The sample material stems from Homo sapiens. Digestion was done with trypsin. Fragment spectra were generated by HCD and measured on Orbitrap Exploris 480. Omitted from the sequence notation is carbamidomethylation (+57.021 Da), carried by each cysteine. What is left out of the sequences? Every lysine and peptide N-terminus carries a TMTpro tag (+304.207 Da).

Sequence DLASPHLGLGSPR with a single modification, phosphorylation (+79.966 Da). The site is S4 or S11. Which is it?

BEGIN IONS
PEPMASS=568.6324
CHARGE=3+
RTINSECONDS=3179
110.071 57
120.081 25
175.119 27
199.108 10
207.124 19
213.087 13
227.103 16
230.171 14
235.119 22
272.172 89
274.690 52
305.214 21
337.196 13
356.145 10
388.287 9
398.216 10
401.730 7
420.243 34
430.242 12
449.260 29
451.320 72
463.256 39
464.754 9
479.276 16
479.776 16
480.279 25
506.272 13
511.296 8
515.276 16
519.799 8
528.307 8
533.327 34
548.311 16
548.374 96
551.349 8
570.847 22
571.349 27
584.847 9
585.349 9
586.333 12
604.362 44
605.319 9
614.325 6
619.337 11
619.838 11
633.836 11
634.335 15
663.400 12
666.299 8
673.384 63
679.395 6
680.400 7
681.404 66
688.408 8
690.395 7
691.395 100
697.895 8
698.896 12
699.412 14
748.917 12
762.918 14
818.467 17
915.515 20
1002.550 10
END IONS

Fits S11, not S4: b6(2+) at 463.256, b8(2+) at 548.311 and b4 at 691.395. It sits on S11: DLASPHLGLGS[+79.9663]PR.

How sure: 99%
Peak identities: [(691.395, "b4"), (272.172, "y2"), (681.404, "y7-98"), (673.384, "b4-18"), (110.071, "immonium H"), (604.362, "b3"), (463.256, "b6(2+)"), (533.327, "b2"), (420.243, "b1"), (175.119, "y1"), (235.119, "internal-PH"), (305.214, "cleaved tag"), (915.515, "y9-98"), (207.124, "internal-PH-28"), (818.467, "y8-98"), (548.311, "b8(2+)"), (663.400, "a4"), (1002.550, "y10-98"), (398.216, "y4-98"), (511.296, "y5-98"), (666.299, "y6"), (519.799, "b7(2+)")]